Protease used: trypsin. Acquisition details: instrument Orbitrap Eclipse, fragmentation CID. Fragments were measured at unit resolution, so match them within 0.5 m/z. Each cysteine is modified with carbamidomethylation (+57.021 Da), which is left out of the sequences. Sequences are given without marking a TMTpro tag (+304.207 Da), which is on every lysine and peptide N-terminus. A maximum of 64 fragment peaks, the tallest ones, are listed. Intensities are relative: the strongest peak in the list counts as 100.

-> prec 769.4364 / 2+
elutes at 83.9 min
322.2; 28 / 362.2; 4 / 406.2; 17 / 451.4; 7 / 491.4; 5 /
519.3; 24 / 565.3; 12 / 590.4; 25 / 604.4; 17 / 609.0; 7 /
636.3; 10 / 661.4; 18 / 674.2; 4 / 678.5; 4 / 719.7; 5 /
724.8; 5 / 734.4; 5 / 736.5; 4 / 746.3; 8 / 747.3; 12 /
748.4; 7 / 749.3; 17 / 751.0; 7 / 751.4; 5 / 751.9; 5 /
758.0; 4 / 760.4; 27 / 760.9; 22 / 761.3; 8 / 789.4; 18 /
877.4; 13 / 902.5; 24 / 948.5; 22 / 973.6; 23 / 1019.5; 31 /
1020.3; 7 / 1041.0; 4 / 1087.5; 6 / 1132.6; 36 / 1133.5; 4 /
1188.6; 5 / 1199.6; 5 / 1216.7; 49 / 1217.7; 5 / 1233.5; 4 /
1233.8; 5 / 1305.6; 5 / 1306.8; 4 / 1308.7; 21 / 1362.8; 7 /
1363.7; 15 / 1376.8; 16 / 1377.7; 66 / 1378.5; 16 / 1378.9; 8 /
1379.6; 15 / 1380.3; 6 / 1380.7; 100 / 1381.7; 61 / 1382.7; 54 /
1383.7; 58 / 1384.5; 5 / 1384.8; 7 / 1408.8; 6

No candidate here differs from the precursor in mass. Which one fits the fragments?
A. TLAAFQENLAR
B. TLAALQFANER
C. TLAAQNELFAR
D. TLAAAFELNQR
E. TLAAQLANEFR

Choice E (TLAAQLANEFR). How many b and y ions does each candidate match? 9 for A, 11 for B, 11 for C, 9 for D and 19 for E.

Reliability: 99%
What each peak is: 322.2: y(2), 451.4: y(3), 565.3: y(4), 636.3: y(5), 749.3: y(6), 877.4: y(7), 948.5: y(8), 1019.5: y(9), 1132.6: y(10), 406.2: b(1), 519.3: b(2), 590.4: b(3), 661.4: b(4), 789.4: b(5), 902.5: b(6), 973.6: b(7), 1087.5: b(8), 1216.7: b(9), 1363.7: b(10), 1199.6: b(9)-NH3, 491.4: a(2), 1188.6: a(9), 760.4: p-H2O 2+, 1020.3: y(9) M+1, 1133.5: y(10) M+1, 1217.7: b(9) M+1